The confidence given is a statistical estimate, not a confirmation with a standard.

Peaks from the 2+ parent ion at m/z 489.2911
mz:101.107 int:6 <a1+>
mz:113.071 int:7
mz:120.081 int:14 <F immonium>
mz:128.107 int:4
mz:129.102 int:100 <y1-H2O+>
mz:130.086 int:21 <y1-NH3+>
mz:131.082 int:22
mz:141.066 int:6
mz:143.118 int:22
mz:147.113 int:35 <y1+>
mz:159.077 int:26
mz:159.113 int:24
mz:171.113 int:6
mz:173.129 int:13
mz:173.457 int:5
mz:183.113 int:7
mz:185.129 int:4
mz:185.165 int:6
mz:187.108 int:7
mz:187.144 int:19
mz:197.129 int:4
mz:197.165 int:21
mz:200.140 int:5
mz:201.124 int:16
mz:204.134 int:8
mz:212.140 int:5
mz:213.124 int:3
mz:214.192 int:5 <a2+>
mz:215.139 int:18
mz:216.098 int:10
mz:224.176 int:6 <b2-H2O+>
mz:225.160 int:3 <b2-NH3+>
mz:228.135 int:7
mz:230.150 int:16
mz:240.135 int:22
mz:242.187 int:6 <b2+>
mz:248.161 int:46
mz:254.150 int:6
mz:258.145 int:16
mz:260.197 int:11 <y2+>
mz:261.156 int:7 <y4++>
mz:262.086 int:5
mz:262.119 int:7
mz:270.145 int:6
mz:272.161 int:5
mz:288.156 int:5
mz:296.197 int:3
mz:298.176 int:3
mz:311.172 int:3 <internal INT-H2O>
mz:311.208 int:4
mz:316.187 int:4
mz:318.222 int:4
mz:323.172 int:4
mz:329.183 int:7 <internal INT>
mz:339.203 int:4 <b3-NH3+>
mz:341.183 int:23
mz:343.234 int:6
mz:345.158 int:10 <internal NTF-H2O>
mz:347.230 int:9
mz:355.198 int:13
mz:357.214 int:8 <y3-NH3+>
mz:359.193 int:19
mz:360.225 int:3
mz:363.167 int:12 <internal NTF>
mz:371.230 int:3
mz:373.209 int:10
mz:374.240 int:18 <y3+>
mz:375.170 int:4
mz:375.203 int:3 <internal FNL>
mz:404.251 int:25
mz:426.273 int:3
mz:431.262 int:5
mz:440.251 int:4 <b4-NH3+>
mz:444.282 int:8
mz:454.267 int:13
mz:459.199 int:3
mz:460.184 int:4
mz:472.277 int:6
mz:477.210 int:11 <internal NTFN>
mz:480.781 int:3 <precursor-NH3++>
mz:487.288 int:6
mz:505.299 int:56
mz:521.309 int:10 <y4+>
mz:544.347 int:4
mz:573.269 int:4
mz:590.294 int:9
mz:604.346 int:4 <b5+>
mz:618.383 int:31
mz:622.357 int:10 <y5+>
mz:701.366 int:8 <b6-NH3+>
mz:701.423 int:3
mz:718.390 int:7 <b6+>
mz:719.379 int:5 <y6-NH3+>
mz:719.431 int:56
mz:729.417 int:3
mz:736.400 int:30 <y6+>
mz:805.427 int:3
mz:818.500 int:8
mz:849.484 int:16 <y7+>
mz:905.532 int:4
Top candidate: KINTFNLK
Match probability: 99%
Chemical formula: C45H76N12O12 | Backbone bonds with an ion: 7 of 7 | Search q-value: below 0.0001 | Protein: Cytidylyltransferase (spsF, D5RFG0) | Location: 123-130 | Measured neutral mass: 976.568 Da
Another precursor seems to contribute: ASVTITGVTK (2+, m/z 488.79): 159.077: b2+ | 248.161: y2+ | 258.145: b3+ | 347.230: y3+ | 359.193: b4+ | 404.251: y4+ | 472.277: b5+ | 505.299: y5+ | 618.383: y6+ | 719.431: y7+ | 729.417: b8+ | 818.500: y8+ | 905.532: y9+

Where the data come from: Taxon: Fusobacterium nucleatum subsp. nucleatum ATCC 23726. The sample: strain: ATCC 23726; material: cells; genome: NZ_CP028109.1. Digestion of the proteins employed trypsin. The instrument was Orbitrap Fusion, and the fragmentation method was HCD.